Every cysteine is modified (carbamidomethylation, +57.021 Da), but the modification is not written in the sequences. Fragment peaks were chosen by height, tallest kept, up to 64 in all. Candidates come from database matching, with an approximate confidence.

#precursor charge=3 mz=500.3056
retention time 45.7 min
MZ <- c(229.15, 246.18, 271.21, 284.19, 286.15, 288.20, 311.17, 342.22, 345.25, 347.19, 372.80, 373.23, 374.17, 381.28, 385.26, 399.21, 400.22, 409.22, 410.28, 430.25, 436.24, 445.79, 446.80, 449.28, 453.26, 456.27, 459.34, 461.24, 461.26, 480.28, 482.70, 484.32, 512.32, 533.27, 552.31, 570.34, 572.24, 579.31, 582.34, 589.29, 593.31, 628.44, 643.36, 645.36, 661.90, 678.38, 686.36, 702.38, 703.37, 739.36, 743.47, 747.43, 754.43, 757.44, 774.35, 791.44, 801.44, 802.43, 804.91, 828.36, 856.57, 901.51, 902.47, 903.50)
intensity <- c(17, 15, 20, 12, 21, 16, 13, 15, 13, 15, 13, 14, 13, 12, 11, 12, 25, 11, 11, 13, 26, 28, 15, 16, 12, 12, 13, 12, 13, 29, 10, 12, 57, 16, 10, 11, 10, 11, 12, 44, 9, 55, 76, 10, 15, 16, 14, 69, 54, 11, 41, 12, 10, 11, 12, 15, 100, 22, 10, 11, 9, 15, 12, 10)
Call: KGGIVGMLDGLLVVK (confidence 0.90)
Mods: none; Formula: C68H123N17O18S; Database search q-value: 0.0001; From protein: Prolyl endopeptidase family (CCNA_03801, A0A0H3CCK4); Position in protein: 331-345; Measured neutral mass: 1497.895 Da
Annotation: y2+ +VK 246.18 | y3+ +V 345.25 | y6+ +GLL 628.44 | y7+ +D 743.47 | b6+ 512.32 | b7+ +M 643.36 | b9++ +LD 436.24 | y2-NH3+ 229.15

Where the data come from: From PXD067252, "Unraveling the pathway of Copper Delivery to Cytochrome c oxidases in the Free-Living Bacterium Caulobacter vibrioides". Origin (species): Caulobacter vibrioides NA1000. The protease used was trypsin. Data acquired on timsTOF Pro.